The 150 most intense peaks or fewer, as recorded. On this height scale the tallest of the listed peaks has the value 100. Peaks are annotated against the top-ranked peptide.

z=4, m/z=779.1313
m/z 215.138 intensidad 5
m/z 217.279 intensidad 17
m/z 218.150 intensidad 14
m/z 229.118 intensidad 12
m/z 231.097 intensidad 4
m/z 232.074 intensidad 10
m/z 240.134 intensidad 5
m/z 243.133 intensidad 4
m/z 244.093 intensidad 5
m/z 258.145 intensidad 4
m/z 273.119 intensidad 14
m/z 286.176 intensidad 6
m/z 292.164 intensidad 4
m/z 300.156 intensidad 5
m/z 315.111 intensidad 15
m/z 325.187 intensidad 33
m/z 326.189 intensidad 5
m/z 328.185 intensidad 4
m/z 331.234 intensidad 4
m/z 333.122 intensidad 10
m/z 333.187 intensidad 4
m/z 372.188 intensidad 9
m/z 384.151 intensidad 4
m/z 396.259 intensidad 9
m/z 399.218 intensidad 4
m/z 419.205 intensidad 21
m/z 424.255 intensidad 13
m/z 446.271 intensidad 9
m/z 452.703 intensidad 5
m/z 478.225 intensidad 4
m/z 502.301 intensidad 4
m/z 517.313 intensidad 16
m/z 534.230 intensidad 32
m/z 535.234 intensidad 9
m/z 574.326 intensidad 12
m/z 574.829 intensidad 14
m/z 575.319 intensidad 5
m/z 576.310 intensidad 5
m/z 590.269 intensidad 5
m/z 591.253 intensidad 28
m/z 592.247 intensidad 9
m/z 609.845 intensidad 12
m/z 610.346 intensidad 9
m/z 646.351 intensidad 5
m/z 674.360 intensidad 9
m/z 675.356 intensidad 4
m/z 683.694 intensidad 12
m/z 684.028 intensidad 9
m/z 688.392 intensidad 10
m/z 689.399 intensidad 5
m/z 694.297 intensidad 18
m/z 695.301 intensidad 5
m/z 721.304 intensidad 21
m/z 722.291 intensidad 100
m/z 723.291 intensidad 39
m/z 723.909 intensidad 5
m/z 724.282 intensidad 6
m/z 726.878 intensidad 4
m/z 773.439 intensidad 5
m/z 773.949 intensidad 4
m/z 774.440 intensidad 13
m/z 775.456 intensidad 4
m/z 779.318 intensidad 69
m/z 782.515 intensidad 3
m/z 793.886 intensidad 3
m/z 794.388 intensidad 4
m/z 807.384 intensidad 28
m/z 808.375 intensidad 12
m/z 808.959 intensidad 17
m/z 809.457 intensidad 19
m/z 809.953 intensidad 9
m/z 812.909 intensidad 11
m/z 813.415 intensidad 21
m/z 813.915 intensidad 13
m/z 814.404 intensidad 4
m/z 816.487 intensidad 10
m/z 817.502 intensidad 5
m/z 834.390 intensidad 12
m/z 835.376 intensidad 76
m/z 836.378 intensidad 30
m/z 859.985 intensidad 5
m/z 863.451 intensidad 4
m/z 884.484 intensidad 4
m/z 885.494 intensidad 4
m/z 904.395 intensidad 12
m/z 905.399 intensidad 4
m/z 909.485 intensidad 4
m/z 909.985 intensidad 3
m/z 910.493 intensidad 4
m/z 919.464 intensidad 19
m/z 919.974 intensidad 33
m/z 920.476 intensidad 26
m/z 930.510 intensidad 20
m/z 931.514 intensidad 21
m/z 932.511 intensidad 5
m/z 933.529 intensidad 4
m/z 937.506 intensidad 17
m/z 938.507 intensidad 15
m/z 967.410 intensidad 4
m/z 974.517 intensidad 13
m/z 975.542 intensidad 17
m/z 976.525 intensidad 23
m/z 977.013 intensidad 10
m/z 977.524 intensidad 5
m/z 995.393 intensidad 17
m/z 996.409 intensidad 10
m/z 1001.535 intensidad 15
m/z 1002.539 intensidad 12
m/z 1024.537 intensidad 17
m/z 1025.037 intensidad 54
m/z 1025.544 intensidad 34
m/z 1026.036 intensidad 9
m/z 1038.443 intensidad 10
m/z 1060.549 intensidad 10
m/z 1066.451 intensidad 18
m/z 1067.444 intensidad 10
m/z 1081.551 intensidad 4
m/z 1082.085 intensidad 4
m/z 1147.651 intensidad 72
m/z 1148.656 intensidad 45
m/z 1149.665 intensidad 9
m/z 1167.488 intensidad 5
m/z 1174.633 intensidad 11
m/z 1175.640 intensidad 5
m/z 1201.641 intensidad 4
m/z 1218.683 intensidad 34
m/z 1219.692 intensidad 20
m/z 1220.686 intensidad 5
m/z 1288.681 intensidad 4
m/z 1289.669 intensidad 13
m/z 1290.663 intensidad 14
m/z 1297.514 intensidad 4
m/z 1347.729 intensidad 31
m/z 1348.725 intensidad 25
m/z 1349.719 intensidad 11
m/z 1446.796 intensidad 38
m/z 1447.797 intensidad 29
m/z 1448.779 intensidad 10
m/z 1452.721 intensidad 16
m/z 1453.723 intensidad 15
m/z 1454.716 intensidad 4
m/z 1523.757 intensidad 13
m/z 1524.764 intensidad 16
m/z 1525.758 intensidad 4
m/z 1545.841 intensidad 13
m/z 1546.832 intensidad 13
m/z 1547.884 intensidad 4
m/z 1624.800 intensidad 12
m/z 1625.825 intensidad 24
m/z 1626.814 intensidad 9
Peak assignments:
- y2, 218.150
- int. VE, 229.118
- int. TE, 231.097
- int. C[+57.0215]A, 232.074
- int. KE-18, 240.134
- int. EN, 244.093
- int. KE, 258.145
- int. NSA, 273.119
- int. YK, 292.164
- int. VEA, 300.156
- int. C[+57.0215]AT-18, 315.111
- int. VVE, 328.185
- y3, 331.234
- int. C[+57.0215]AT, 333.122
- int. NSAV, 372.188
- b3, 419.205
- int. PIYK, 502.301
- y4, 517.313
- b4, 534.230
- b4+i, 535.234
- y9(2+), 574.326
- y9(2+)+i, 574.829
- b5, 591.253
- y10(2+), 609.845
- y10(2+)+i, 610.346
- y5, 646.351
- y11(2+), 674.360
- a6, 694.297
- a6+i, 695.301
- b6, 722.291
- b6+i, 723.291
- y12(2+), 723.909
- y13(2+), 773.439
- y6, 774.440
- a7, 807.384
- y14(2+), 808.959
- y14(2+)+i, 809.457
- y14(2+)+2i, 809.953
- b7, 835.376
- b7+i, 836.378
- y16(2+), 909.485
- y16(2+)+i, 909.985
- y16(2+)+2i, 910.493
- y7, 937.506
- y7+i, 938.507
- a8, 967.410
- b8, 995.393
- y18(2+), 1024.537
- a9, 1038.443
- b9, 1066.451
- y9, 1147.651
- y9+i, 1148.656
- y9+2i, 1149.665
- b10, 1167.488
- y10-17, 1201.641
- y10, 1218.683
- y10+i, 1219.692
- y10+2i, 1220.686
- y23(2+), 1290.663
- y11, 1347.729
- y11+i, 1348.725
- y11+2i, 1349.719
- y12, 1446.796
- y12+i, 1447.797
- y13, 1545.841
- y13+i, 1546.832
Putative IDs:
1. RFDN[+0.9840]GMIC[+57.0215]ATENSAVVEAPIYKEWLAK (prob. 98%)
Elemental formula: C138H213N35O43S2 | Theoretical neutral mass: 3112.4998 Da | Mass error: -1.2 ppm | Matched intensity: 54% | Cleavages seen: 21 of 26 | Protein: Aldehyde-alcohol dehydrogenase (adhE, A0AAX1K2M4) | Species: Streptococcus mutans | Precursor neutral mass: 3112.496 Da

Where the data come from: Organism(s): Streptococcus mutans serotype C. Recorded for this sample: material: cytoplasmic membrane; medium: Terleckyj defined medium; genotype: srtA deletion. Digestion of the proteins employed trypsin. Acquired on Q Exactive HF.